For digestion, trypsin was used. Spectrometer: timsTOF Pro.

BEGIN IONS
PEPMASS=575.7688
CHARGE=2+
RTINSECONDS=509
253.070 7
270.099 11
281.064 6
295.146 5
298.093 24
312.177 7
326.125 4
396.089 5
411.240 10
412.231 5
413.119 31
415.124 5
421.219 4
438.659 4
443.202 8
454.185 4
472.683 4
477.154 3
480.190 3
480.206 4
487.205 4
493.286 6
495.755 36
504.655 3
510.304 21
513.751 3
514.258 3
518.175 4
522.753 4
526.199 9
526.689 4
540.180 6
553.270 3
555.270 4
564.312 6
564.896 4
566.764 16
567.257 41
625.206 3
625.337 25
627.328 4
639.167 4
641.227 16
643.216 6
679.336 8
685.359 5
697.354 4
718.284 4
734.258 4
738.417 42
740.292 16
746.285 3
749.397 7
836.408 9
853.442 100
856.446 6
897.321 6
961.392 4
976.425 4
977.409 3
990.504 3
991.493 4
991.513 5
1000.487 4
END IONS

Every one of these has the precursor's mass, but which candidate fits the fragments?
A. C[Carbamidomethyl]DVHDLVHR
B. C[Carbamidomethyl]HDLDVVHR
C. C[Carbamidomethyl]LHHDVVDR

Answer: B (C[Carbamidomethyl]HDLDVVHR). Matched ions (b and y): 6 for A, 13 for B and 3 for C.

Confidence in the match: firm
Fragment matches: 312.177 y2, 411.240 y3, 510.304 y4, 625.337 y5, 738.417 y6, 853.442 y7, 990.504 y8, 495.755 y8++, 298.093 b2, 413.119 b3, 526.199 b4, 641.227 b5, 740.292 b6, 976.425 b8, 295.146 y2-NH3, 493.286 y4-NH3, 836.408 y7-NH3, 270.099 a2, 566.764 precursor-H2O++, 567.257 precursor-NH3++